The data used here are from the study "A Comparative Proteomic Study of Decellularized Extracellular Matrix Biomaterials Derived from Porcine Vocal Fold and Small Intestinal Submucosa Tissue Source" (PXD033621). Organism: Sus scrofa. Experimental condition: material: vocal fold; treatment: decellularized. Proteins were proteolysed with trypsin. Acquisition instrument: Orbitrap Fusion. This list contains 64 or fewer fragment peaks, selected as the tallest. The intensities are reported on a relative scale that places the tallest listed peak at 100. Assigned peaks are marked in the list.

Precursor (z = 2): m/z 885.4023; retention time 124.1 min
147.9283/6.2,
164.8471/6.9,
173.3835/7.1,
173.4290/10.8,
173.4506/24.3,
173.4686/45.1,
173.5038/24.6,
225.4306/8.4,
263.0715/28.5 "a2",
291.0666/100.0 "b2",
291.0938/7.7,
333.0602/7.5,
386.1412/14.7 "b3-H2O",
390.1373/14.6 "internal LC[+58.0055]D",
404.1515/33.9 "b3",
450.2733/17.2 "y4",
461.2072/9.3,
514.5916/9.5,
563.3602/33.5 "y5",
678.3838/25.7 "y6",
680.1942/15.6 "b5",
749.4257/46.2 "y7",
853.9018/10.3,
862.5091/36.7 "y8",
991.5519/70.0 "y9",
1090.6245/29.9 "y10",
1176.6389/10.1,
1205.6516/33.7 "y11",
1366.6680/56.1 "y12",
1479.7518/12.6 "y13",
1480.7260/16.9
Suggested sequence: C[+58.0055]ELC[+58.0055]DVELADLGFVK (prob. 0.99)
Calculated mass: 1768.7899 Da
Order not shown by the fragments: C1-E2, G12-K15